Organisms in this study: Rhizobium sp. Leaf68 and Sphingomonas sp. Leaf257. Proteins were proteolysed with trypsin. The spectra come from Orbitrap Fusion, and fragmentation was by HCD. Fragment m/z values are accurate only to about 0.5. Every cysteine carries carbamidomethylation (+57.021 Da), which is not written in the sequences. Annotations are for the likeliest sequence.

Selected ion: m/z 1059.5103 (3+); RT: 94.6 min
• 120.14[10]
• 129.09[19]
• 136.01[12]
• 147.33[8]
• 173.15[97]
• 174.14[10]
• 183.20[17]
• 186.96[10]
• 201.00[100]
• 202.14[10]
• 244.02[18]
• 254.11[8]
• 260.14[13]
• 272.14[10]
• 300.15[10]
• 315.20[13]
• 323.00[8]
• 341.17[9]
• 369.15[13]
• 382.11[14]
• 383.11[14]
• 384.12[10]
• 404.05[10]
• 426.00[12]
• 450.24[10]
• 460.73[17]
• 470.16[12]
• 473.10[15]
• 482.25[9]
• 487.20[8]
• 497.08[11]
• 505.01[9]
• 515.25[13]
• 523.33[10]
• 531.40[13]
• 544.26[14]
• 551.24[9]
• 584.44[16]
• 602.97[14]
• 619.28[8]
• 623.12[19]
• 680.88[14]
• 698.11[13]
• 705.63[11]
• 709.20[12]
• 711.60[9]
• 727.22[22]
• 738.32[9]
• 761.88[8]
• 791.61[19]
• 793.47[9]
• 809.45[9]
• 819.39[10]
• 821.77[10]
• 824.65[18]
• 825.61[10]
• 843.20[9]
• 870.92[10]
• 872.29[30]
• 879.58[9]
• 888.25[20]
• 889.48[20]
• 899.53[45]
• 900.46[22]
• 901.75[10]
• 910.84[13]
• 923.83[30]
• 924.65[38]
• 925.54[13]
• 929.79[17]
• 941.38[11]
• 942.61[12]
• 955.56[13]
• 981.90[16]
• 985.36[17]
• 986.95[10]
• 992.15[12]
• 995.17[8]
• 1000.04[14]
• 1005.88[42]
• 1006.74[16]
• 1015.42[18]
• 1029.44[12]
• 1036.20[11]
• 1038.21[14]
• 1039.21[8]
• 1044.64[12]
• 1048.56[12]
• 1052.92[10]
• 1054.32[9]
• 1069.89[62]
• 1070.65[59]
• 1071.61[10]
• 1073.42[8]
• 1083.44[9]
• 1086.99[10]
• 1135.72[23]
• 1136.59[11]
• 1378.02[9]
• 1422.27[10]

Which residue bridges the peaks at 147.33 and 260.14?
The distance between the peaks is 112.81, which fits the residue mass of leucine or isoleucine (L/I), 113.08.

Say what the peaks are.
y1 +K = 147.33, y2 +L = 260.14, y5 +ATV = 531.40, y9 = 899.53, y11 +GL = 1069.89, y16^2 = 824.65, y19^2 +YAQ = 1005.88, y21^2 +ME = 1135.72, b2 +SL = 201.00, b3 +A = 272.14, b5 +DQ = 515.25, b2-H2O = 183.20, a2 = 173.15, y6-H2O or b10^2 = 584.44, y18^2 or b16-H2O^2 = 923.83, imm. Y = 136.01, y9 iso1 = 900.46

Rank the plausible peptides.
SLADQNDYMEYAQYATDKGLPAEAATVLK
ID confidence: firm, 99%

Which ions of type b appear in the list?
b2, b3 and b5.